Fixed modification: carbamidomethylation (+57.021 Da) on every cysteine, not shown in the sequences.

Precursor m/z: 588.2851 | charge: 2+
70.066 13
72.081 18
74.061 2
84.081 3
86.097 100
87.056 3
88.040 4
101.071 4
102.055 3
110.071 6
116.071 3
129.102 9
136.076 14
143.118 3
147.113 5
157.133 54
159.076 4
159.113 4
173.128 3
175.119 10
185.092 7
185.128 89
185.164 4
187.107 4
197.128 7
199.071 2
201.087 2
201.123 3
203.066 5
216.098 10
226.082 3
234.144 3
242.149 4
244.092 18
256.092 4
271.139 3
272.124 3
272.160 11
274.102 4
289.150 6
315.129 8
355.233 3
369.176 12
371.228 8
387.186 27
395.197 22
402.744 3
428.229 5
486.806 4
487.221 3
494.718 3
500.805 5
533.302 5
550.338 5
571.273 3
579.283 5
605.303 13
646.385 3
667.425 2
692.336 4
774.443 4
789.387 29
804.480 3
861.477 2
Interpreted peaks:
m/z 175.119: y1
m/z 605.303: y5
m/z 692.336: y6
m/z 789.387: y7
m/z 395.197: y7²⁺
m/z 185.128: b2
m/z 272.160: b3
m/z 387.186: b4
m/z 571.273: b6
m/z 487.221: y9-H2O²⁺
m/z 369.176: b4-H2O
m/z 157.133: a2
m/z 579.283: prec-H2O²⁺
m/z 159.076: internal AS
m/z 185.092: internal PS
m/z 203.066: internal SD
m/z 256.092: internal ASD-H2O
m/z 274.102: internal ASD
m/z 70.066: imm. P
m/z 86.097: imm. L/I
m/z 88.040: imm. D
Likeliest peptide: IASDPSPFADR [strong]
PTMs: none
Formula: C51H78N14O18
Monoisotopic mass: 1174.5619 Da
Error: -5.3 ppm
Share of listed intensity explained: 66%
Bonds covered: 6 of 10
Protein match: Isocitrate dehydrogenase [NAD] subunit 2, mitochondrial (CNAG_07363, J9VGW8)
Organism: Cryptococcus neoformans
Precursor neutral mass: 1174.556 Da
Order not fixed by the main ion series: I1-A2, P7-D10

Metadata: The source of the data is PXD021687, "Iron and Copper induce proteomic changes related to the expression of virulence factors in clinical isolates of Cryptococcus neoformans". Material from Cryptococcus neoformans VNI was analysed. Sample details: strain: clinical isolate 2807 (VNI); material: cytoplasmic protein extract of yeast cells; medium: minimal medium. Enzymatic digestion was performed using trypsin. Acquired on Q Exactive HF.